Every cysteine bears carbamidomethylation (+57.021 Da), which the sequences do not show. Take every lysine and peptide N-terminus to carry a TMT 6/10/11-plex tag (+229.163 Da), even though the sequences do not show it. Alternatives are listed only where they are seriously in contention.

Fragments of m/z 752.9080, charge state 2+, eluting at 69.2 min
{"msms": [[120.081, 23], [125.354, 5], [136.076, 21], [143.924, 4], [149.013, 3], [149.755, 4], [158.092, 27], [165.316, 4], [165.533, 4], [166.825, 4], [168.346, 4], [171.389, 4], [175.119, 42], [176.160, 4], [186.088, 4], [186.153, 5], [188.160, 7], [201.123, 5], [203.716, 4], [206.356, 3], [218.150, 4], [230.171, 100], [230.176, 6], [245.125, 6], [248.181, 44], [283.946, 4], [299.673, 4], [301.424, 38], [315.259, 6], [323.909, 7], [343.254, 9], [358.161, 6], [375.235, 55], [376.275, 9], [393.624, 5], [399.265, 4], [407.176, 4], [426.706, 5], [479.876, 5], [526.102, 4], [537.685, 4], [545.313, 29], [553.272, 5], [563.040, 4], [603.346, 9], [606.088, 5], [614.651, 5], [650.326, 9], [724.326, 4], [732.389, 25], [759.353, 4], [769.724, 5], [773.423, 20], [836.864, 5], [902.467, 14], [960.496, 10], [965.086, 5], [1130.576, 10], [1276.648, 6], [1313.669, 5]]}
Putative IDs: {"LSDIDELDLSR": "high, 99%"}
Chemical formula: C61[13C]4H110N15[15N]O24 | Calculated mass: 1503.7983 Da | Share of listed intensity explained: 54% | Backbone bonds with an ion: 6 of 10 | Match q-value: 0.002
Fragment matches:
230.171	whole tag
375.235	y_3
175.119	y_1
545.313	b_3
158.092	y_1-NH3
732.389	y_6
773.423	b_5
902.467	b_6
1130.576	b_8
960.496	y_8
603.346	y_5
343.254	b_1
245.125	y_2-NH3
315.259	a_1
358.161	internal IDE

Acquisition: The biological source of the sample is Mus musculus. Sample details: run type: fraction series; material: hippocampus; time: 12 months of age; extract: RIPA-insoluble fraction (8 M urea, 2% SDS); tmt mix: wild type and N40K transgenic; fraction: 32. The proteins were cleaved with trypsin. Acquisition details: instrument Q Exactive HF, fragmentation HCD.